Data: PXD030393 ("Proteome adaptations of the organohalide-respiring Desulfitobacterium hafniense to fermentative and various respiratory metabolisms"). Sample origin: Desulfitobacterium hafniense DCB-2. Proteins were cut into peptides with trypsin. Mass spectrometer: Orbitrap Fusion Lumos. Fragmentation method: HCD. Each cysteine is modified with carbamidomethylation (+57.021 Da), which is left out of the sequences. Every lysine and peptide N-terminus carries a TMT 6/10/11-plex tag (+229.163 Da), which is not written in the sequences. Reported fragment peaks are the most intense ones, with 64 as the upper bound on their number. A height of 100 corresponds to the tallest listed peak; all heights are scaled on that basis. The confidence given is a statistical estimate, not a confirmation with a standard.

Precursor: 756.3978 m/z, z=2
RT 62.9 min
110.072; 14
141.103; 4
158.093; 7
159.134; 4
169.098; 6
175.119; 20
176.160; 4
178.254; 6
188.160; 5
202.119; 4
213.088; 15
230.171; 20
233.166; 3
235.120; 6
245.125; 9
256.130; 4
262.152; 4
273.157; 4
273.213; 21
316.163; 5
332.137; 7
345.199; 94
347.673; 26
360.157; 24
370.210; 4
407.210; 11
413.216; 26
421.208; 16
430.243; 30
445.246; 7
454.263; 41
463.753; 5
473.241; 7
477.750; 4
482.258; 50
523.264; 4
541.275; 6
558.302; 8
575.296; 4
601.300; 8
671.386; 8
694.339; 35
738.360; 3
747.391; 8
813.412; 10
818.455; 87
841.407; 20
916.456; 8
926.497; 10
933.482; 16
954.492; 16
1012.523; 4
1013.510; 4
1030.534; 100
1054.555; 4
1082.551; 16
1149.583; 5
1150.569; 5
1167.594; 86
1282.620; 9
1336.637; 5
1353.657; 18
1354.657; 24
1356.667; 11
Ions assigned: {"y1": 175.12, "y2": 262.15, "y4": 430.24, "y5": 558.30, "y6": 671.39, "y7": 818.46, "y8": 933.48, "y9": 1030.53, "y10": 1167.59, "b1": 345.20, "b2": 482.26, "b4": 694.34, "b5": 841.41, "b5 2+": 421.21, "b6": 954.49, "b6 2+": 477.75, "b7": 1082.55, "y1-NH3": 158.09, "y2-NH3": 245.13, "y3-NH3": 316.16, "y4-NH3": 413.22, "y5-NH3": 541.28, "y8-NH3": 916.46, "y9-H2O": 1012.52, "y9-NH3": 1013.51, "y10-H2O": 1149.58, "y10-NH3": 1150.57, "y10-H2O 2+": 575.30, "a2": 454.26, "a5": 813.41, "a6": 926.50, "a7": 1054.56, "parent-H2O 2+": 747.39, "int(PA-CO)": 141.10, "int(PA)": 169.10, "int(PD)": 213.09, "int(HP)": 235.12, "int(PAS)": 256.13, "int(PDF)": 360.16, "int(PDFI)": 473.24, "int(PDFIQ)": 601.30, "imm(H)": 110.07, "whole tag": 230.17}
Best candidate: DHPDFIQPASR
Assignment confidence: 0.99
PTMs: only the fixed ones
Calculated monoisotopic mass: 1510.7731 Da
Error: +5.2 ppm
Intensity explained: 83%
Bond coverage: 9 of 10
Species: Desulfitobacterium hafniense
Observed mass: 1510.781 Da